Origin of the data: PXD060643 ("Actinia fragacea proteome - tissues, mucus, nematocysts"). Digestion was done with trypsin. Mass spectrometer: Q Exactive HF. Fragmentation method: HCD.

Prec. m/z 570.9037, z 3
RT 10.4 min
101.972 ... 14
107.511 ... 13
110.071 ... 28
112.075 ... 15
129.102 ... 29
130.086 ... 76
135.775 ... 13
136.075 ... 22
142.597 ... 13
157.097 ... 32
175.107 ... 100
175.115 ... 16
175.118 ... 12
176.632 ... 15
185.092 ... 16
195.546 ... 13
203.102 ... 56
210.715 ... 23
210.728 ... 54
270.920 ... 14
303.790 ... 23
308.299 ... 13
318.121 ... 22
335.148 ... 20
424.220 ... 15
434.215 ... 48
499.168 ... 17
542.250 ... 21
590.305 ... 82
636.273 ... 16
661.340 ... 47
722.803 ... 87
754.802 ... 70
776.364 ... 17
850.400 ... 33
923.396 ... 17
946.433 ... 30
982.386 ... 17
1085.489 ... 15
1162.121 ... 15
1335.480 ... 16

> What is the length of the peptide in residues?
The peptide has 15 residues.

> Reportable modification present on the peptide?
Reportable modification: yes; carbamidomethylation on C4, oxidation on M8 and carbamidomethylation on C14.

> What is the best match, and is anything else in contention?
TTSC(+57.02)NHSM(+15.99)DAGVVC(+57.02)R [0.99]

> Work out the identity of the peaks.
110.071 immonium H; 129.102 int(GV-CO); 157.097 int(GV); 175.107 a2; 175.118 y1; 185.092 b2-H2O; 203.102 b2; 318.121 y2-NH3; 335.148 y2; 434.215 y3; 499.168 int(SC(+57.02)NH); 590.305 y5; 661.340 y6; 722.803 y13-CH4SO²⁺; 754.802 y13²⁺; 776.364 y7; 923.396 y8; 946.433 y9-CH4SO

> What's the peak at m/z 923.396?
What appears at m/z 923.396 is y8, namely the last 8 residues (MDAGVVCR), charge 1+.

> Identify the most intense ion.
m/z 175.107 = a2; the first 2 residues (TT), charge 1+, minus CO.

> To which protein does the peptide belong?
Scavenger receptor cysteine-rich type 1 protein M130-like (LOC116306028, A0A6P8IWY9, Actinia tenebrosa), residues 905 to 919; it is shared, with other genes numbering 3.